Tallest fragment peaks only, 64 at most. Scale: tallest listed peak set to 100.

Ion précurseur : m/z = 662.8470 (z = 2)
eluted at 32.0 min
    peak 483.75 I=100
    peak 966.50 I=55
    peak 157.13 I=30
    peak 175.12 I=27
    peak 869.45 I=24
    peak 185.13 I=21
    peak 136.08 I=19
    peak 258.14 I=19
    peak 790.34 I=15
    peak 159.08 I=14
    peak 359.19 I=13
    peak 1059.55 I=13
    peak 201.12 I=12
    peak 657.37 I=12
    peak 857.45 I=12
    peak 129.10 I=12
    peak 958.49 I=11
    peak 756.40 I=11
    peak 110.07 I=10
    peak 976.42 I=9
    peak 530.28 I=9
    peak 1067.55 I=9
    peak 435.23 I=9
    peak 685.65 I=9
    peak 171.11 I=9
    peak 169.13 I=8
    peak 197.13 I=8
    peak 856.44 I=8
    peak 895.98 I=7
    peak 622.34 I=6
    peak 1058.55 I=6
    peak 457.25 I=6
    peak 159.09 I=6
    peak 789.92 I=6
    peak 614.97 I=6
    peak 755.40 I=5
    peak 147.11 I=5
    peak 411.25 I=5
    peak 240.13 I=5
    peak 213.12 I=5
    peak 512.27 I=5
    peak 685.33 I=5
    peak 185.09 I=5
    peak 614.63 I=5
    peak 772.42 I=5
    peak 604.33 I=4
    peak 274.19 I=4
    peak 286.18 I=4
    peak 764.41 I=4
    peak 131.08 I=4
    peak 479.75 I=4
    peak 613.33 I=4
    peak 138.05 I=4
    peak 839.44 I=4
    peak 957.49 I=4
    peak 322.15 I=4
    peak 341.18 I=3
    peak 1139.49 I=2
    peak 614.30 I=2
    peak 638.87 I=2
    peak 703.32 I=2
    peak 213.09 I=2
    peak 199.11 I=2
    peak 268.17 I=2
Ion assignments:
175.12: y1
457.25: y5
657.37: y7
869.45: y9
435.23: y9++
966.50: y10
483.75: y10++
1067.55: y11
159.08: b2
258.14: b3
359.19: b4
240.13: b3-H2O
341.18: b4-H2O
131.08: a2
171.11: internal-AV
185.09: internal-PD-CO
199.11: internal-TP
201.12: internal-VT
213.09: internal-PD
268.17: internal-LGP
Putative peptide: SAVTPPDSLGPAGR [very strong]
Theoretical neutral mass: 1323.6783 Da | Precursor error: +0.9 ppm | Intensity explained: 50% | Order taken from the database: S1-A2, P6-D7, S8-L9, G10-G13

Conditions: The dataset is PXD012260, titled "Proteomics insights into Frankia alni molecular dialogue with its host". The analysed material came from Frankia alni ACN14a. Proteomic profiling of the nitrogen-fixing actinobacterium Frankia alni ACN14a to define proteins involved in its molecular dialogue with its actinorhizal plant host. Recorded for this sample: strain: ACN14a. Proteins were cut into peptides with trypsin. For these measurements the instrument was Q Exactive.